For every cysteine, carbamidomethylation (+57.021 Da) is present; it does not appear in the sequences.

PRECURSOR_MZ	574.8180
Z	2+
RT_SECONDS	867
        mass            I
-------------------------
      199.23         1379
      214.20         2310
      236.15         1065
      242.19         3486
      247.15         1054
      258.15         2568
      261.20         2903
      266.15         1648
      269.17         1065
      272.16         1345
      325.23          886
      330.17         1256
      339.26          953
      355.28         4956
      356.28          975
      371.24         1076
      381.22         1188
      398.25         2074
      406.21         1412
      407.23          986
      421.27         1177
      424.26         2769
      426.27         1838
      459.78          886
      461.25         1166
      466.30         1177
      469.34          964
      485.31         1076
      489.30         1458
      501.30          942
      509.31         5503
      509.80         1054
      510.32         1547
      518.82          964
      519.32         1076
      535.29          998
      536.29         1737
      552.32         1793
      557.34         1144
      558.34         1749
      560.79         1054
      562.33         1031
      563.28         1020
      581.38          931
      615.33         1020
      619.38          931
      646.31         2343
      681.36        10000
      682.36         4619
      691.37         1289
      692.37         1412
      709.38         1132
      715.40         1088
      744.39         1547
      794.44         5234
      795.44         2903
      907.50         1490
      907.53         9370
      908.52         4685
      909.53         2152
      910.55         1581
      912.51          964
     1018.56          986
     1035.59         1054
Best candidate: LQLIEQYNK
P(correct): 99%
Next best: none found
Theoretical neutral mass: 1147.6237 Da
Precursor mass error: -2.0 ppm
Matched intensity: 53%
Backbone bonds with an ion: 7 of 8
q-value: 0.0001
Organism: Saccharomyces cerevisiae
Neutral mass: 1147.621 Da
Order not shown by the fragments: N8-K9
Marked peaks:
a2: 214.20
b2: 242.19
y2: 261.20
b3: 355.28
b3 isotope: 356.28
y3-H2O: 406.21
y3: 424.26
y8-H2O++: 509.31
y4-NH3: 535.29
y4: 552.32
y5: 681.36
y5 isotope: 682.36
y6: 794.44
y6 isotope: 795.44
y7: 907.53
y7 isotope: 908.52
y8-NH3: 1018.56
y8: 1035.59

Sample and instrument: The sample derives from Saccharomyces cerevisiae. Experimental condition: strain: BY4741; material: isolated vacuoles; genotype: vps35 deletion; time: stationary phase. Proteins were cut into peptides with trypsin. Expect fragment mass errors of up to 0.5 m/z.